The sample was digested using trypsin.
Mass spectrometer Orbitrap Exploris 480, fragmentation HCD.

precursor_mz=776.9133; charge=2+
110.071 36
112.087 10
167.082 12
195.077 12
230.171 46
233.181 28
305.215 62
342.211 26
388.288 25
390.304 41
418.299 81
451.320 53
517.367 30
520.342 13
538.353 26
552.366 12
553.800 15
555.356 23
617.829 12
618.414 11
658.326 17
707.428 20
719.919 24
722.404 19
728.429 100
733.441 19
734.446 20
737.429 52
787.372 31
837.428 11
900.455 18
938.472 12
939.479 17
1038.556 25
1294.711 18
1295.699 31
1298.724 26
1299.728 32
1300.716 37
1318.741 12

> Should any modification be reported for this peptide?
Affirmative: a TMTpro tag on the N-terminus, phosphorylation on S5 and a TMTpro tag on K8.

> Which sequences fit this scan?
1. (tmtpro)-IVTDS(ph)DSK(tmtpro), probability 90%
2. (tmtpro)-IVTDSDS(ph)K(tmtpro), probability 5%

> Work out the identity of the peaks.
tag ion 305.215
a1 390.304
b1 418.299
y1 451.320
b2 517.367
y2-H2O 520.342
y2 538.353
b3 618.414
y4-H3PO4 722.404
b4 733.441
y5-H3PO4 837.428
y6-H3PO4 938.472

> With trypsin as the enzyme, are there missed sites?
No site was missed.

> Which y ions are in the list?
y1 and y2.

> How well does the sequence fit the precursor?
Calculation gives m/z 776.9094, hence an error of +5.0 ppm.

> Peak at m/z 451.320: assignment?
m/z 451.320 = y1; the last residue (K), charge 1+.